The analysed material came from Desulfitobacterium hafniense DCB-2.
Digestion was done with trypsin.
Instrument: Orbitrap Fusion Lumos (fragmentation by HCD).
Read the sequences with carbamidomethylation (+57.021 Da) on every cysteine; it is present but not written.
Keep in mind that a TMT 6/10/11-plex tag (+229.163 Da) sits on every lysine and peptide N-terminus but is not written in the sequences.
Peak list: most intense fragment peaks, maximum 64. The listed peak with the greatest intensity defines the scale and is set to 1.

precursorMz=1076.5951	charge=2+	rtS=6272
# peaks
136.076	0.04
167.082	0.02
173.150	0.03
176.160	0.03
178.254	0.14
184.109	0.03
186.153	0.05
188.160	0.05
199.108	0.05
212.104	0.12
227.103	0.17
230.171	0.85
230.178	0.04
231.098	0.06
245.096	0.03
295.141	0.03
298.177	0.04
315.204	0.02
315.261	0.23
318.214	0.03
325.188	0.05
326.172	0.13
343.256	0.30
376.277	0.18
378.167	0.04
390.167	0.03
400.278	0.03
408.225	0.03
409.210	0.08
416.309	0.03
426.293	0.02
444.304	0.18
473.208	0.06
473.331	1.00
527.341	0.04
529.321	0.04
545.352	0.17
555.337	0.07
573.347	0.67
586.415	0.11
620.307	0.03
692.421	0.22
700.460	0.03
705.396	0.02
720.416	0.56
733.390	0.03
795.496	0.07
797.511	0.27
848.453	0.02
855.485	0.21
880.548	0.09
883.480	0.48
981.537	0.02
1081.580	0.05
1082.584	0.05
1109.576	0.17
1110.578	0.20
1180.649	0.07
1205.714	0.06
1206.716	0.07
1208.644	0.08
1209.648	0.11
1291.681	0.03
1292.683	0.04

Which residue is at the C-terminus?
Lysine, written K.

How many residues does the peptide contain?
Number of residues: 14.

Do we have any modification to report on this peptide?
Yes, the peptide bears oxidation on M9.

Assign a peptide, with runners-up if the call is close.
ITEFYPEVM(ox)PNLPK
Match probability: 99%
Other candidates: none close

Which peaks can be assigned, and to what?
- y1, 376.28
- y2, 473.33
- y3, 586.42
- y4, 700.46
- y5, 797.51
- b1, 343.26
- b2, 444.30
- b3, 573.35
- b4, 720.42
- b5, 883.48
- b7, 1109.58
- b8, 1208.64
- y6-CH4SO, 880.55
- y9-CH4SO, 1205.71
- b2-H2O, 426.29
- b3-H2O, 555.34
- b9-CH4SO, 1291.68
- a1, 315.26
- a2, 416.31
- a3, 545.35
- a4, 692.42
- a5, 855.49
- a7, 1081.58
- a8, 1180.65
- internal PN-CO, 184.11
- internal PE-CO, 199.11
- internal PN, 212.10
- internal PE, 227.10
- internal TE, 231.10
- internal M(ox)P, 245.10
- internal PNL, 325.19
- internal PEV, 326.17
- internal TEF, 378.17
- internal YPE, 390.17
- internal PEVM(ox), 473.21
- imm. Y, 136.08
- cleaved tag, 230.17
- a7 13C, 1082.58
- b7 13C, 1110.58
- y9-CH4SO 13C, 1206.72
- b8 13C, 1209.65